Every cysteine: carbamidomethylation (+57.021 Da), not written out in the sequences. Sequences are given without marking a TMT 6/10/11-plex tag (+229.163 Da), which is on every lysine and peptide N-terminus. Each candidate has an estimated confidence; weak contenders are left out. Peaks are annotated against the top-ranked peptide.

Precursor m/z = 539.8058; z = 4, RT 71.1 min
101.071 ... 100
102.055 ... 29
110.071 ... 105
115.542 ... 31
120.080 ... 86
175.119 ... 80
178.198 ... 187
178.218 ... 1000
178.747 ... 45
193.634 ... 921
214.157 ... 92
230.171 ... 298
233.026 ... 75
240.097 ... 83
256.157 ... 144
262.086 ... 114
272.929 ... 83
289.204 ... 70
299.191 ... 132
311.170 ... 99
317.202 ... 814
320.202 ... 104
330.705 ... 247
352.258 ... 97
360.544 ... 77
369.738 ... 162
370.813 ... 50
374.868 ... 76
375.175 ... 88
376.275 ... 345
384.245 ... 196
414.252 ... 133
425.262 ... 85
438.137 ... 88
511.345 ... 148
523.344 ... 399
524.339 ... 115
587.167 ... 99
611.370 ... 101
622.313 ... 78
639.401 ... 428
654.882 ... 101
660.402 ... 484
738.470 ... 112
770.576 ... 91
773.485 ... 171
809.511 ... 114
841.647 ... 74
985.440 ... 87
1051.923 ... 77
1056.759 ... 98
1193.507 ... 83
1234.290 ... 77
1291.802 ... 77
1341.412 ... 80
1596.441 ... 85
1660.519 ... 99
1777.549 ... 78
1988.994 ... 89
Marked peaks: y1 +K = 376.28; y2 +F = 523.34; y3 +H = 660.40; y3²⁺ = 330.71; y4 +L = 773.49; b1 +S = 317.20; b2 +P = 414.25; a1 = 289.20; imm Q = 101.07; imm E = 102.06; imm H = 110.07; imm F = 120.08; intact tag = 230.17
Proposed peptide: SPPQEQINM(+15.99)LLHFK
Conf.: 90%
Mods: oxidation on M9; Molecular formula: C92[13C]8H160N22[15N]2O26S; Intensity explained: 34%; Bond coverage: 6 of 13; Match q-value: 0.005; Source protein: Ryanodine receptor 1 (Ryr1, E9PZQ0); Measured neutral mass: 2155.194 Da

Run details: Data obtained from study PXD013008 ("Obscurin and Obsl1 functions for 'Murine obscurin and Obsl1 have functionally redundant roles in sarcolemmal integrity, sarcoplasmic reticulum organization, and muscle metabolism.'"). Sample: Mus musculus. Recorded for this sample: run type: fraction series; material: tibialis anterior muscle. Proteolytic enzyme: trypsin. The instrument in this experiment was LTQ Orbitrap Elite; ions were fragmented by HCD.